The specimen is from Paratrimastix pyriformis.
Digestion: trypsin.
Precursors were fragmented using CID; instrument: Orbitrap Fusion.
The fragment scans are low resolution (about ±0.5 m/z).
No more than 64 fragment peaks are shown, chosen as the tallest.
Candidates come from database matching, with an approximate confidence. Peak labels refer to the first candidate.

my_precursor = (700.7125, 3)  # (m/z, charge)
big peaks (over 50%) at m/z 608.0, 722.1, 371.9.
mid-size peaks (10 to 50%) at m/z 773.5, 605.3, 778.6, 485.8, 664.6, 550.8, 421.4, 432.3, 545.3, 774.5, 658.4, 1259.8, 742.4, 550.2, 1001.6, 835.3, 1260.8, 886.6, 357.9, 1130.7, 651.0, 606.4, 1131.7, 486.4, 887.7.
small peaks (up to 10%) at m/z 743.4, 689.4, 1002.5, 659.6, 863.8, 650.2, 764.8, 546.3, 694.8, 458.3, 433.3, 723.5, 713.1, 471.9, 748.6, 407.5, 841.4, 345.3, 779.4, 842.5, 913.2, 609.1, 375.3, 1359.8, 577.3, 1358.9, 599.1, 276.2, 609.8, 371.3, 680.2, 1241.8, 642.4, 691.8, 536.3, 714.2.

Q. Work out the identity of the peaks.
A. [(608.0, "b8++"), (722.1, "b10++"), (371.9, "b4++"), (773.5, "y7"), (605.3, "b3"), (778.6, "b11++"), (485.8, "b6++"), (664.6, "b9++"), (421.4, "b5++"), (432.3, "y4"), (545.3, "y5"), (774.5, "y7 isotope"), (658.4, "y6"), (742.4, "b4"), (550.2, "b7++"), (1001.6, "y9"), (835.3, "b12++"), (886.6, "y8"), (1130.7, "y10"), (606.4, "b3 isotope"), (1131.7, "y10 isotope"), (743.4, "b4 isotope"), (1002.5, "y9 isotope"), (659.6, "y6 isotope"), (863.8, "b13++"), (546.3, "y5 isotope"), (694.8, "prec-H2O+++"), (458.3, "b2"), (433.3, "y4 isotope"), (748.6, "y13++"), (841.4, "b5"), (345.3, "b1"), (913.2, "b14++"), (375.3, "y3"), (1359.8, "y12 isotope"), (577.3, "a3"), (1358.9, "y12"), (276.2, "y2"), (680.2, "y12++")]

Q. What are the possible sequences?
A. [TMT6plex]-DLFHVEEDIDIIGVTR (almost certain, 99%)

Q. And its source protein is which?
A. 60S ribosomal protein L3 (PAPYR_9099, A0ABQ8UBZ4), residues 202 to 217.